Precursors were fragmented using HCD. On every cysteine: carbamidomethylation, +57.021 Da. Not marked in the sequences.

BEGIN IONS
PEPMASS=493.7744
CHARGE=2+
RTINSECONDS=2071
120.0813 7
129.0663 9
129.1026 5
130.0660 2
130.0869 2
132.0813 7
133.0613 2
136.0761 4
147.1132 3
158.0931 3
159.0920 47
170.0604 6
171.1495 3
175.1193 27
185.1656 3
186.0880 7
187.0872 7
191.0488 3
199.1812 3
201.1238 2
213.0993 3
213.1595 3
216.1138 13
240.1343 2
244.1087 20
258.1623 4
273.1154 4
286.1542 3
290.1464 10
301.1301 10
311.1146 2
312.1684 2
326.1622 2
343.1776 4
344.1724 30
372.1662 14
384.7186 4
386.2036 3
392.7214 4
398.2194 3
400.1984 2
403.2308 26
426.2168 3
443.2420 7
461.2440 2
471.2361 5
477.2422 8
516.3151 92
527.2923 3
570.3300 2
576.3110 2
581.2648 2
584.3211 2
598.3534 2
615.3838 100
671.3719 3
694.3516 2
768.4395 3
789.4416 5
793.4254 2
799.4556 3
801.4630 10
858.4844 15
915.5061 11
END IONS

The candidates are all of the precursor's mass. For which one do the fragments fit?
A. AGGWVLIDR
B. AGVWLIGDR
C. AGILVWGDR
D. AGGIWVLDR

A (AGGWVLIDR). Matched fragment ions of the b and y series: 13 for A, 6 for B, 5 for C and 9 for D.

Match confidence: 99%
Assignments:
129.0663 b2
158.0931 a3
159.0920 immonium W
175.1193 y1
185.1656 VL-28 internal
186.0880 b3
213.1595 VL internal
216.1138 GW-28 internal
244.1087 GW internal
258.1623 WV-28 internal
286.1542 WV internal
290.1464 y2
301.1301 GGW internal
343.1776 GWV internal
344.1724 a4
372.1662 b4
386.2036 y3-17
392.7214 y6-17^2
400.1984 GGWV internal
403.2308 y3
443.2420 a5
471.2361 b5
516.3151 y4
584.3211 b6
598.3534 y5-17
615.3838 y5
801.4630 y6
858.4844 y7
915.5061 y8